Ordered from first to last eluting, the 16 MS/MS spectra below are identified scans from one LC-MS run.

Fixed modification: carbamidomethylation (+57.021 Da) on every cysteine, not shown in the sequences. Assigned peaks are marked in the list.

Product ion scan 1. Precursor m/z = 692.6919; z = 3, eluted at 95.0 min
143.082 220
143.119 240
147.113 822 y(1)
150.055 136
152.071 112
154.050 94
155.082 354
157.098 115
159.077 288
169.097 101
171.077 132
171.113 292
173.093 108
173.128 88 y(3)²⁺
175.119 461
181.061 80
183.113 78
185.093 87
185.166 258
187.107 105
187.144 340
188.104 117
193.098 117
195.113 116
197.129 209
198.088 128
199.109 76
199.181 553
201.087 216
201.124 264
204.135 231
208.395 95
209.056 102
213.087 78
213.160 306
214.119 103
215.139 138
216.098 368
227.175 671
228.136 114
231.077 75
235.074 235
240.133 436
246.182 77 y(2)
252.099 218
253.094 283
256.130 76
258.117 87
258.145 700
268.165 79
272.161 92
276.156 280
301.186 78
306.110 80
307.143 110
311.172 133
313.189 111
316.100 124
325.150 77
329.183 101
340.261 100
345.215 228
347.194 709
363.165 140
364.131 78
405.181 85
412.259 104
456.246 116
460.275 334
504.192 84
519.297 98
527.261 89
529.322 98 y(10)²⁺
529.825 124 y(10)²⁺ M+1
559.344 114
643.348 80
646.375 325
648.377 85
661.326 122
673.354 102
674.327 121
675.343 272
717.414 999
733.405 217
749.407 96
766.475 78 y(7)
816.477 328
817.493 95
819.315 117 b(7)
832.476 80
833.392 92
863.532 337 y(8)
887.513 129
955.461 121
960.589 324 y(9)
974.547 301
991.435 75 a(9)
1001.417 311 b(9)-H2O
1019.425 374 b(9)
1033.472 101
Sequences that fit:
- SDSREDEISPPPPLNPVVK (90%)

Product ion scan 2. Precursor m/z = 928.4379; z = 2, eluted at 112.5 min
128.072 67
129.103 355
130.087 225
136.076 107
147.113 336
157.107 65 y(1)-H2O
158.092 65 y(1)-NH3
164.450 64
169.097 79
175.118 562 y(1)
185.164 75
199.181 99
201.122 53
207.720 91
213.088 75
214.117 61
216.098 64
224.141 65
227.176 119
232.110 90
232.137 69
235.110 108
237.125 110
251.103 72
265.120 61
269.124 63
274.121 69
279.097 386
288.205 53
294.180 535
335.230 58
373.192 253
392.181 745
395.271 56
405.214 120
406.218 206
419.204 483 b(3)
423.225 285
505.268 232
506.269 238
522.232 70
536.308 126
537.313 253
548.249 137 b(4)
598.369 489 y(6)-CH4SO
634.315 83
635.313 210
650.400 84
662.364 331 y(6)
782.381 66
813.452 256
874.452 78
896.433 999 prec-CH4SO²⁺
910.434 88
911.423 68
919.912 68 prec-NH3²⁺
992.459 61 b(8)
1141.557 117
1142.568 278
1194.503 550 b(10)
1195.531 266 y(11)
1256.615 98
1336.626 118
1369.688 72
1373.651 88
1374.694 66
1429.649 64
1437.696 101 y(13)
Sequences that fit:
- RFDEIMEASDGIM(ox)VAR (90%)

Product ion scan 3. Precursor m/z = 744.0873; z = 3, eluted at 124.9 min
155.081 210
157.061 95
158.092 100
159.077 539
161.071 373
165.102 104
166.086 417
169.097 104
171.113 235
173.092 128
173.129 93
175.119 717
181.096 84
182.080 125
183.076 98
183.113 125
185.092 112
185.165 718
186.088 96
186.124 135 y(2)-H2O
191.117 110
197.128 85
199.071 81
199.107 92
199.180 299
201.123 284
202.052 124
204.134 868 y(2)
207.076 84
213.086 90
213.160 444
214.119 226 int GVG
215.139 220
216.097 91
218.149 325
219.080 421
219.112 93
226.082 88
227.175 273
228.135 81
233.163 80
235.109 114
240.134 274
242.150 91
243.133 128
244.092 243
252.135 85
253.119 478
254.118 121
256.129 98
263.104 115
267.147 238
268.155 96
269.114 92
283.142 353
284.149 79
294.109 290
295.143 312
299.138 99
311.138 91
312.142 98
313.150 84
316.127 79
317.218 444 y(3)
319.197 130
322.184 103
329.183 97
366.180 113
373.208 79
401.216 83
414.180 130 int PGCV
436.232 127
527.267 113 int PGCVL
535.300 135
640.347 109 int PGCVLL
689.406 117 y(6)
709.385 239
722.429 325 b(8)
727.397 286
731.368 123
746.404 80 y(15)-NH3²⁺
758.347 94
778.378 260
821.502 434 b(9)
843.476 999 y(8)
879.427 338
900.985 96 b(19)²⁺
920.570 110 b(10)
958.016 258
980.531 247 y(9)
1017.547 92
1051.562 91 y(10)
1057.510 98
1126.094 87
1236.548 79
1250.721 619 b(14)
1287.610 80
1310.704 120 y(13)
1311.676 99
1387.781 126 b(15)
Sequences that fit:
- RPGVGVGVVVTSAAHPGCVLLGK (90%)

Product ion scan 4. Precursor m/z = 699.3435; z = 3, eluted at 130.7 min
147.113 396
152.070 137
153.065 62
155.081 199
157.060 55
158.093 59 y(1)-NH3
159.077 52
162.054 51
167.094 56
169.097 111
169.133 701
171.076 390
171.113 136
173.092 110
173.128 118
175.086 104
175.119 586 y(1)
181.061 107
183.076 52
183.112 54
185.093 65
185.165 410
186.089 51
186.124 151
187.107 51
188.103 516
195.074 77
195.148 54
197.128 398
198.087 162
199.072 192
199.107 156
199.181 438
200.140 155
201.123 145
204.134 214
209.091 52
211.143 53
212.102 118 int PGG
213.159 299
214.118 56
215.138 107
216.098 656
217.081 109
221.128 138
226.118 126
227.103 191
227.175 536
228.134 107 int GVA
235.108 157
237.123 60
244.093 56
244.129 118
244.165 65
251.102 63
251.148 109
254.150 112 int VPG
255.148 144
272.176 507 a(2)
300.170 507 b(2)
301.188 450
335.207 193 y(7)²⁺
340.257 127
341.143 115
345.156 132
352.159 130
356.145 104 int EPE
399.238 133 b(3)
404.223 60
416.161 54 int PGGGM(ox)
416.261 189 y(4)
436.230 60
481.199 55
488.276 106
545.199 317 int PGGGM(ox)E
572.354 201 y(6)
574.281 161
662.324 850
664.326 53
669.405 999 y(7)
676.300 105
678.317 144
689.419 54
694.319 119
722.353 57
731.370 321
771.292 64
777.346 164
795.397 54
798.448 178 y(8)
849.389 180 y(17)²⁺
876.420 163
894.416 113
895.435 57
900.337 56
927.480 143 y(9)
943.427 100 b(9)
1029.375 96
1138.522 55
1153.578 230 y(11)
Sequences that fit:
- WIVPGGGM(ox)EPEEEPGVAAVR (90%)

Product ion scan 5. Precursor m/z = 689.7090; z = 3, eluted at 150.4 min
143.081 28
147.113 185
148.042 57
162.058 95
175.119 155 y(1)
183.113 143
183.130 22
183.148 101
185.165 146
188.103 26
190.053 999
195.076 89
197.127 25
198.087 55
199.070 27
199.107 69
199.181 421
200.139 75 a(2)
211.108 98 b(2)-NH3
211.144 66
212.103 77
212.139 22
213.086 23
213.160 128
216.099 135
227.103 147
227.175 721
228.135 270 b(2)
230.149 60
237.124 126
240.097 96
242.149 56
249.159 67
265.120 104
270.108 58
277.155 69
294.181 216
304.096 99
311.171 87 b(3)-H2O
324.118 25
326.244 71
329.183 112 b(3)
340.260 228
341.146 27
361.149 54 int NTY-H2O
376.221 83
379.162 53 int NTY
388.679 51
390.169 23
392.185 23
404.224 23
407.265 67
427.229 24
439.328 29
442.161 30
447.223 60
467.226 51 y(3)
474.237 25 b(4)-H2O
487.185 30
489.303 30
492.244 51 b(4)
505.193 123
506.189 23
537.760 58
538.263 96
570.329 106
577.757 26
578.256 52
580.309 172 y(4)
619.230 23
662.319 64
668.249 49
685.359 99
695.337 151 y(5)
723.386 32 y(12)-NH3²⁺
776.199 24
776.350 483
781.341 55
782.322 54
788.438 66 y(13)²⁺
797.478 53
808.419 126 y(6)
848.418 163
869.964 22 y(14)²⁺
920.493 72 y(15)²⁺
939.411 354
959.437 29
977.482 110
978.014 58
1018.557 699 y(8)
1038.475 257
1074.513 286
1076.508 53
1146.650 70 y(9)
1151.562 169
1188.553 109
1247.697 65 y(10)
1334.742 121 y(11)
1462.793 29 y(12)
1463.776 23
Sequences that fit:
- INTYLQSTKPIIDLYER (99%)

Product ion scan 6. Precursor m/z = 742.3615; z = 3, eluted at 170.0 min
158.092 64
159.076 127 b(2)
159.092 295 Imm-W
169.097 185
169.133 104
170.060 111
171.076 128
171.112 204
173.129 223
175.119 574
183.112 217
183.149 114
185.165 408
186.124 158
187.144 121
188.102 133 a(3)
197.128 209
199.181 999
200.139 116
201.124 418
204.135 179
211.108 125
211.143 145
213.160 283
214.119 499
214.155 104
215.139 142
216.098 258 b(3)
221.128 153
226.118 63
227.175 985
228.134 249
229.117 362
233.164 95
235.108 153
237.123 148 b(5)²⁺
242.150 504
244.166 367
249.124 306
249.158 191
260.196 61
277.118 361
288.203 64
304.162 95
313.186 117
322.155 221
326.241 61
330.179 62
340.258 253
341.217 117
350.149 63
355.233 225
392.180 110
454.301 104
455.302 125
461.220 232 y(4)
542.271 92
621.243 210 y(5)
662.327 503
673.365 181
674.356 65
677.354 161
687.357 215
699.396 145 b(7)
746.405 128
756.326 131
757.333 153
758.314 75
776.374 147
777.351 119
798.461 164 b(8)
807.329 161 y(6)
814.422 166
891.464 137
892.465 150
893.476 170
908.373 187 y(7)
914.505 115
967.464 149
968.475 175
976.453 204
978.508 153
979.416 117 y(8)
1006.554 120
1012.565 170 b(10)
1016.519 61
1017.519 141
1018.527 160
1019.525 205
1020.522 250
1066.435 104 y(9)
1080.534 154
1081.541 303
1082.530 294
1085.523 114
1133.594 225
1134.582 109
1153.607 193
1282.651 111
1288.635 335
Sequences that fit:
- SAGEKLIVVDFSATWCGPCK (90%)

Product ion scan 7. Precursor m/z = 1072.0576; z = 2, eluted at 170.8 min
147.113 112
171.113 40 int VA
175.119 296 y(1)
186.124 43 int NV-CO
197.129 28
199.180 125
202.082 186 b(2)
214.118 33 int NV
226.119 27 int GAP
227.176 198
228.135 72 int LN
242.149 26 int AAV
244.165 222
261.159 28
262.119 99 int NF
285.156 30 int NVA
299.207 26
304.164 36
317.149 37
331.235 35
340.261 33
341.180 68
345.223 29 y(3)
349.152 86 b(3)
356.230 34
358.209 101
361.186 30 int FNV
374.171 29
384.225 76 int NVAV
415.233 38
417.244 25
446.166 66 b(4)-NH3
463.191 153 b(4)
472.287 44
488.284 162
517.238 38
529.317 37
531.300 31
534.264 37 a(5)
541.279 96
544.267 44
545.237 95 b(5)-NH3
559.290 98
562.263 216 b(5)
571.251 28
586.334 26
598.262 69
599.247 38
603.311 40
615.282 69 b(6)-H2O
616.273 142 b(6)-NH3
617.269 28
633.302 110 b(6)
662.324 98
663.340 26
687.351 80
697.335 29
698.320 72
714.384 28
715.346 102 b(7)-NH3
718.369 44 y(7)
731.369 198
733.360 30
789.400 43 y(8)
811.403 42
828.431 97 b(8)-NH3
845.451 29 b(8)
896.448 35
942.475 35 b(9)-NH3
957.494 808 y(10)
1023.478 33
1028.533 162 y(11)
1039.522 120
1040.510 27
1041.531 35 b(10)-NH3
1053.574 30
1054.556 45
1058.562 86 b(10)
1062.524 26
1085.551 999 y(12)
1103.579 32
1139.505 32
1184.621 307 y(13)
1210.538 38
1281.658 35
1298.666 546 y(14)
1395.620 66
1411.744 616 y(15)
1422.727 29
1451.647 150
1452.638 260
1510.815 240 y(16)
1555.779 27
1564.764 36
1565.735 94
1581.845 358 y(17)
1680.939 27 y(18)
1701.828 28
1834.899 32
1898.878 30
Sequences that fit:
- SNFNVAVLNVGAPAAGMNAAVR (99%)

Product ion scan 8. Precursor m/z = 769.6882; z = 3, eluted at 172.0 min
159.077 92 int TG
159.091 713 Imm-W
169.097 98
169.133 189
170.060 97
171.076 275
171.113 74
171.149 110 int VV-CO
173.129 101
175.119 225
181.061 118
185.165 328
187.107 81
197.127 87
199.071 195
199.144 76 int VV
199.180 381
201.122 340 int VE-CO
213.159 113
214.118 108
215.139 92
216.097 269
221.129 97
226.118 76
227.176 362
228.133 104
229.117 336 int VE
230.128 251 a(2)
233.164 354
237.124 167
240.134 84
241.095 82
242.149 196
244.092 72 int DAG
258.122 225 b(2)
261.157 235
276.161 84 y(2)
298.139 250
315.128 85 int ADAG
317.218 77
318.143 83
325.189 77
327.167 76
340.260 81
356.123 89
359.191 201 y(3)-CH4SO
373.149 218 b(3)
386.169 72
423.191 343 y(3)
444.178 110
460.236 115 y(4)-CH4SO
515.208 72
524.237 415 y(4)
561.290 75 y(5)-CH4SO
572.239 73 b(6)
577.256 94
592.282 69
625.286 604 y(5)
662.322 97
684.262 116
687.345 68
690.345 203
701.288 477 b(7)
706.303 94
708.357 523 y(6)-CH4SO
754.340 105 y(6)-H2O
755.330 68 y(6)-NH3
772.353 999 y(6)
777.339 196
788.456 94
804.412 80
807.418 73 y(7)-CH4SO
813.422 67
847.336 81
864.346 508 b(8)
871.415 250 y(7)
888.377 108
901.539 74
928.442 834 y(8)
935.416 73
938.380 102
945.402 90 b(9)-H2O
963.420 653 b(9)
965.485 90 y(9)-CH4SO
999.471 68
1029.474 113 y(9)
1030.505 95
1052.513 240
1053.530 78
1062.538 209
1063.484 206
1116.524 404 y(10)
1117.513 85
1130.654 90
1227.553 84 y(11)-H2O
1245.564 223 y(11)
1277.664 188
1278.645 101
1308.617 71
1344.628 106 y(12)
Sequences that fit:
- WADAGAEYVVESTGVFTTM(ox)EK (99%)

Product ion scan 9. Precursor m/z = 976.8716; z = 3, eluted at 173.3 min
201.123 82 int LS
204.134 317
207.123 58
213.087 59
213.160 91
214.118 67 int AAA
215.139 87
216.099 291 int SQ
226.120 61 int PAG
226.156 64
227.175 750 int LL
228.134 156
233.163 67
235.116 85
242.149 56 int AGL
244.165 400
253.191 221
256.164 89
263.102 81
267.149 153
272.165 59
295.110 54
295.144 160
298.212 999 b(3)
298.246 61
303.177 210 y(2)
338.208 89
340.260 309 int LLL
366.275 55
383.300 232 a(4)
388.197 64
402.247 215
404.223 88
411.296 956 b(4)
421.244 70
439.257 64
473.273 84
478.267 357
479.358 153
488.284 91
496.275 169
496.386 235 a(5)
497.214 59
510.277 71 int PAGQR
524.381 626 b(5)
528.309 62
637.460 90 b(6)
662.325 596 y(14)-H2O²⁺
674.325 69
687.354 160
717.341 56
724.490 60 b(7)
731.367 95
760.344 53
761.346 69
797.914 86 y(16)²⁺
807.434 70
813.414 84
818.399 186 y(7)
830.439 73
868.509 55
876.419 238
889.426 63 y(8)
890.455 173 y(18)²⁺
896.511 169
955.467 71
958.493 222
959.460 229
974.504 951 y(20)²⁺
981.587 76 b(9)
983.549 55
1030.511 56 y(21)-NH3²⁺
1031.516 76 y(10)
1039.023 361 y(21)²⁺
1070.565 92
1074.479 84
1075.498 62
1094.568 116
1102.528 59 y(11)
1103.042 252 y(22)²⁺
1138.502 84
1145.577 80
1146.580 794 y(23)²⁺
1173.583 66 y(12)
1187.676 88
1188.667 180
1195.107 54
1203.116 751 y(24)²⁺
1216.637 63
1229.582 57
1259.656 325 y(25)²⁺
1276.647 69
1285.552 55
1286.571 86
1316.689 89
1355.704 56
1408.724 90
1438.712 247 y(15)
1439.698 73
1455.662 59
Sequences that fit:
- ALLLLLSQEPAGQRPPAAAAAAGLSEEQR (99%)

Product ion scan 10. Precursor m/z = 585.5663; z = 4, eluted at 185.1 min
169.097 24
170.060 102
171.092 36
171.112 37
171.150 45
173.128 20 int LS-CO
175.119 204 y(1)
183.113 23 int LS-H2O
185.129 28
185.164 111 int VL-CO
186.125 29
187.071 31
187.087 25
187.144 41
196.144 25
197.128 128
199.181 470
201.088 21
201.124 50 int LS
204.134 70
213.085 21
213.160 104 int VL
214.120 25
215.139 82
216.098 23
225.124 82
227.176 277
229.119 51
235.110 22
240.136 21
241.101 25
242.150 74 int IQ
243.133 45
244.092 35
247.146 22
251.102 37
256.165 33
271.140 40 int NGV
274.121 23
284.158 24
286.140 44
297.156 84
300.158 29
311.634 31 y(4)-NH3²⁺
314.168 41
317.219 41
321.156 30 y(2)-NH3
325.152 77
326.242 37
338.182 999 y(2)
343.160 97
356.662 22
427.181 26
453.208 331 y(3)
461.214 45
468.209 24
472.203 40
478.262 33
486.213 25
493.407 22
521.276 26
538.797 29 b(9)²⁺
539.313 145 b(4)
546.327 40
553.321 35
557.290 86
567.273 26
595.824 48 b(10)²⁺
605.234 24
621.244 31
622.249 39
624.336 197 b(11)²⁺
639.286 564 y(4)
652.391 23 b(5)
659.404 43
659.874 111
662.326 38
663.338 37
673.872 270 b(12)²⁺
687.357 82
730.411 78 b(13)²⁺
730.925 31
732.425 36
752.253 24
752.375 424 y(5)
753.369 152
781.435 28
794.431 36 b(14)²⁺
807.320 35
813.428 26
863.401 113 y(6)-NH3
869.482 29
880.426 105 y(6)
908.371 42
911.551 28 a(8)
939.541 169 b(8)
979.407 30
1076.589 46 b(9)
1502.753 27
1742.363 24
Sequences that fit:
- RPWVLSSLHNGVIQLWDYR (99%)

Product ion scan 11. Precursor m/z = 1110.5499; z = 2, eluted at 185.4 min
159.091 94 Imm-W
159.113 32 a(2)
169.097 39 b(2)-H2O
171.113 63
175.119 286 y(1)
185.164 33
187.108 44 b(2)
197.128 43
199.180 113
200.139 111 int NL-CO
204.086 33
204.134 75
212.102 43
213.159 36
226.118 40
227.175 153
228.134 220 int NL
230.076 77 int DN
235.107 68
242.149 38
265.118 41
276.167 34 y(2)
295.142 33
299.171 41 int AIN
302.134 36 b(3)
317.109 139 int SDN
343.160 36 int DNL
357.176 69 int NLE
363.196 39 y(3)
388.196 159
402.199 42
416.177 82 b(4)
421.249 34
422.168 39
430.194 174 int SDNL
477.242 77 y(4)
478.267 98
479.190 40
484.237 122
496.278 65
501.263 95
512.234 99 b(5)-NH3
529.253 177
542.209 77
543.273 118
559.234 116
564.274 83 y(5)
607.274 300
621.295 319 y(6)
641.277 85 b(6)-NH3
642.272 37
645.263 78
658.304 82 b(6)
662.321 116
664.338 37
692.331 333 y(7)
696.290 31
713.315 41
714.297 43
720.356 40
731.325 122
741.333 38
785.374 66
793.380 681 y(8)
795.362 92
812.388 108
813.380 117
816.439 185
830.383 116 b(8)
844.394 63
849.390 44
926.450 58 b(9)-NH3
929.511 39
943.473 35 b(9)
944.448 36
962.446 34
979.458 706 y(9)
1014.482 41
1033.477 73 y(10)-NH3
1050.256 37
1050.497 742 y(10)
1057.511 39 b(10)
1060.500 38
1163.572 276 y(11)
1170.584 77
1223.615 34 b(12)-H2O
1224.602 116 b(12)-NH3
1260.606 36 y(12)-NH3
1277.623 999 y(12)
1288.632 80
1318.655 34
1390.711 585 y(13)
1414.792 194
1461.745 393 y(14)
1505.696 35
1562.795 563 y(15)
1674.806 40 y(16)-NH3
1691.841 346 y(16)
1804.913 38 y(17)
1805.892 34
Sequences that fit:
- VSDNLETAINLAWTAGSNSTR (99%)

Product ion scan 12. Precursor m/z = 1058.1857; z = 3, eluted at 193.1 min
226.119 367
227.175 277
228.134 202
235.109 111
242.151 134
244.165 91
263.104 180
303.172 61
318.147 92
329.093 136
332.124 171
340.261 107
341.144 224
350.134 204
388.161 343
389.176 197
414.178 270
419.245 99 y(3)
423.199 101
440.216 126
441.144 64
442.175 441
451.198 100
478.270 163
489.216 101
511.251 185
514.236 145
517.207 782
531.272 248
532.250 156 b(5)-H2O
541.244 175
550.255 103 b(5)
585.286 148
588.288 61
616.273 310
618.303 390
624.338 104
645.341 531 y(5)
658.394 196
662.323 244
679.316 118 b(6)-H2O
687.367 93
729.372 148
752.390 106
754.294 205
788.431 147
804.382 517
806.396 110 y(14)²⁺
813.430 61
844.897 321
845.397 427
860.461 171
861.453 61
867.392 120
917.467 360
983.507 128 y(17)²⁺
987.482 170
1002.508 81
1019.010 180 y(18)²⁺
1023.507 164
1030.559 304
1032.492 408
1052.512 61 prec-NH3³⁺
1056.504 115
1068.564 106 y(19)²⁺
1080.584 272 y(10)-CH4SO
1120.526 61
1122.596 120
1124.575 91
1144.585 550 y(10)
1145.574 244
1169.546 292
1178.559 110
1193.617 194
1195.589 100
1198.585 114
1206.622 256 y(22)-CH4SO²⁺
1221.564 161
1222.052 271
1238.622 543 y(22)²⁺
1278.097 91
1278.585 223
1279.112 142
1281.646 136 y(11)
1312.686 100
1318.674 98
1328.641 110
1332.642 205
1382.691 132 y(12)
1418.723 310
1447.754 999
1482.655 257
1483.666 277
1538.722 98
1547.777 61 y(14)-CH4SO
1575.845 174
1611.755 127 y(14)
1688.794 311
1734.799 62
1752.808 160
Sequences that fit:
- TVFDSFPDQVAIQLNDTHPAM(ox)AIPELMR (90%)

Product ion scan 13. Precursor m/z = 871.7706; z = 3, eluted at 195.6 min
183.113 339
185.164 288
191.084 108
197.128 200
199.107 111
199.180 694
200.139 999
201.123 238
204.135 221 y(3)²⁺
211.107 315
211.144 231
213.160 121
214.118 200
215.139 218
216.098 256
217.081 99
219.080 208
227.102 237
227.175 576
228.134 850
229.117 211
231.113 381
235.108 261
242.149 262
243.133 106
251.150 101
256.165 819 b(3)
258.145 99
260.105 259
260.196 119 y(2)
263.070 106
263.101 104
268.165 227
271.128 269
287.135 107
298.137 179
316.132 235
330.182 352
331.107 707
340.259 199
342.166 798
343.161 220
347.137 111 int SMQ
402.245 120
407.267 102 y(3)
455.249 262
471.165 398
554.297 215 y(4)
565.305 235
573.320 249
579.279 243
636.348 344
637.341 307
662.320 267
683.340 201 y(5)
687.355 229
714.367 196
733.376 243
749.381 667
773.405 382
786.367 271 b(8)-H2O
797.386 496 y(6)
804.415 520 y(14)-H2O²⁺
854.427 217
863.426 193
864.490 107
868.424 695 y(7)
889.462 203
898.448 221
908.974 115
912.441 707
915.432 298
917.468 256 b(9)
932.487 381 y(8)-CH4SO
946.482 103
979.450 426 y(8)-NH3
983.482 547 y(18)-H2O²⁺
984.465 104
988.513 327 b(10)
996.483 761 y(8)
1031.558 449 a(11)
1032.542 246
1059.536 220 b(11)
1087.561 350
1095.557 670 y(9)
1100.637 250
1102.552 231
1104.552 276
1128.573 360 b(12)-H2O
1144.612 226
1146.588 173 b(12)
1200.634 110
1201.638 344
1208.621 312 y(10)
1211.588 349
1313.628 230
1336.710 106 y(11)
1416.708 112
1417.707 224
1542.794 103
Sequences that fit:
- AAIINM(ox)SSLAASMQLVQANEM(ox)FLK (99%)

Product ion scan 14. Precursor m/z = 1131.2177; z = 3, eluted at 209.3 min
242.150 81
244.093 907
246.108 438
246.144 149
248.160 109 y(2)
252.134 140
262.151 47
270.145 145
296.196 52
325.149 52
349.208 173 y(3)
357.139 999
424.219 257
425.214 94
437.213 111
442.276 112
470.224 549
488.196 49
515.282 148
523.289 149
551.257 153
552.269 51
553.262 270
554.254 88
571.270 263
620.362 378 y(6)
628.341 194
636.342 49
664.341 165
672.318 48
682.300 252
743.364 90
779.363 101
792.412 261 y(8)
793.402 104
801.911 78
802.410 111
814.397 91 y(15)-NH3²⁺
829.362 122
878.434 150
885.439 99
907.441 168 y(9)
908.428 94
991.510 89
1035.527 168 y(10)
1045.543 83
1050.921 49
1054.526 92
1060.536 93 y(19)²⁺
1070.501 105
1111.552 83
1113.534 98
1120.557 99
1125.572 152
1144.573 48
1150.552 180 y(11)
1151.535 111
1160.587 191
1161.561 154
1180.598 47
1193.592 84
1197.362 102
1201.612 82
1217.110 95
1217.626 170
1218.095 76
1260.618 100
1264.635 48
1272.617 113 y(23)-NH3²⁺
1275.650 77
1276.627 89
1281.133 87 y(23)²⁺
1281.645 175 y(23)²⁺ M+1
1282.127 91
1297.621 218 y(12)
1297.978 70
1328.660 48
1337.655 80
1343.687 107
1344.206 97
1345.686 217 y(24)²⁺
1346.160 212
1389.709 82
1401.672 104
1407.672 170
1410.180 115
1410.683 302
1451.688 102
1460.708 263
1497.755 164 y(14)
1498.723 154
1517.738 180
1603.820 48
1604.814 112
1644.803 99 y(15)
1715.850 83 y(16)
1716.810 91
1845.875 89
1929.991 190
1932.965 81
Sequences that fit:
- (ac)-MADQLTEEQIAEFKAFSLFDKDGDGTITTK (90%)

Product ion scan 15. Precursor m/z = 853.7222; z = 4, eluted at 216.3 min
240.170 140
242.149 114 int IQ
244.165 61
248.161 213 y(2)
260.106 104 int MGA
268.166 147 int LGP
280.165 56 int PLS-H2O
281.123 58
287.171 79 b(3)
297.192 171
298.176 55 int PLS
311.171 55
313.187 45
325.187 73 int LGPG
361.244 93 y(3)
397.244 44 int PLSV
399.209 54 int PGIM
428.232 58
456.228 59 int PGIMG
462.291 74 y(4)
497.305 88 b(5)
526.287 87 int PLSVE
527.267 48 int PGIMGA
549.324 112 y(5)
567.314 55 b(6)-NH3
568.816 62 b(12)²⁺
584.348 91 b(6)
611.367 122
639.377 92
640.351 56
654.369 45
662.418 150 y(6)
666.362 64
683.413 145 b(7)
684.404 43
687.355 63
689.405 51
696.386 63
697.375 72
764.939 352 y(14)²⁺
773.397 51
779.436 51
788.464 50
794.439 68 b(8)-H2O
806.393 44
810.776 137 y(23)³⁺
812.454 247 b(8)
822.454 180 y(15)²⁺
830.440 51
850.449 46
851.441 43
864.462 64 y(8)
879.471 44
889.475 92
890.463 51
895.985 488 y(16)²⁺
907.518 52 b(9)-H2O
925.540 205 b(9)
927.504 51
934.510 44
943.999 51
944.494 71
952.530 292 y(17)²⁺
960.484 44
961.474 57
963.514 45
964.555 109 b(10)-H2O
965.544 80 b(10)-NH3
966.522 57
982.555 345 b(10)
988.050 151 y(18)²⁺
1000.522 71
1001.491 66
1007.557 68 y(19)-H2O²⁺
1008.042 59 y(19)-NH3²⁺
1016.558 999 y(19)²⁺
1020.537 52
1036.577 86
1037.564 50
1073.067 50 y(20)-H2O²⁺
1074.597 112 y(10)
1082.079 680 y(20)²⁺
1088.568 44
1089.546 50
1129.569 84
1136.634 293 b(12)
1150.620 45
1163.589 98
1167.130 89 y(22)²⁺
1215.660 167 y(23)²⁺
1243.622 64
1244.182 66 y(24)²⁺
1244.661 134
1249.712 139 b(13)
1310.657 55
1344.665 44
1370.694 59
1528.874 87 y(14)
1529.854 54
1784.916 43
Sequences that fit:
- TGKPLSVELGPGIMGAIFDGIQRPLSDISTLTK (99%)

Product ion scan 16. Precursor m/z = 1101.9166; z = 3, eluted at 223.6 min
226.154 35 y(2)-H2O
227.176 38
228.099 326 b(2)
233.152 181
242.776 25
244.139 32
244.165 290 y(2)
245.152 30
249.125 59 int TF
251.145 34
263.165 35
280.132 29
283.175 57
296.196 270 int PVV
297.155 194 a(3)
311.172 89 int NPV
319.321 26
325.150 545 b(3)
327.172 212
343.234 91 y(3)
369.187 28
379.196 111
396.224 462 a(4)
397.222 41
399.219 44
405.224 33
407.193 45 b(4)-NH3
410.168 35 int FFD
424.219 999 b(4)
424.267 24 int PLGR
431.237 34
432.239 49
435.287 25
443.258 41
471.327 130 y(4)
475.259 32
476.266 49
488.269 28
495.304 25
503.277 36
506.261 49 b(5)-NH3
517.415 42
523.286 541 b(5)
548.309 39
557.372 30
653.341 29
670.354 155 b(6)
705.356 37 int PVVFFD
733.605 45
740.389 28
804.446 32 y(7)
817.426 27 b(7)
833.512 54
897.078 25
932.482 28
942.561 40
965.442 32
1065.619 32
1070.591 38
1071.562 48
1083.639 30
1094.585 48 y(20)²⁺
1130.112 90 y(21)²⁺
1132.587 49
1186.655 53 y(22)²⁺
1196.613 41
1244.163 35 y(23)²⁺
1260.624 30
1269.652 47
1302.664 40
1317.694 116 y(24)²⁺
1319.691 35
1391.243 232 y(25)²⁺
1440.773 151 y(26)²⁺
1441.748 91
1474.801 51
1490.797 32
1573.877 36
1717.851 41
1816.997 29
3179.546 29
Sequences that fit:
- (ac)-ANPVVFFDIAANGEPLGRVTFELFADKVPK (90%)

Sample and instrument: Species: Taeniopygia guttata. Sample details: run type: fraction series; extract: RIPA buffer protein extract, SDS-PAGE in-gel tryptic digest. Digestion of the proteins employed trypsin. Mass spectrometer: Q Exactive. Fragmentation method: HCD.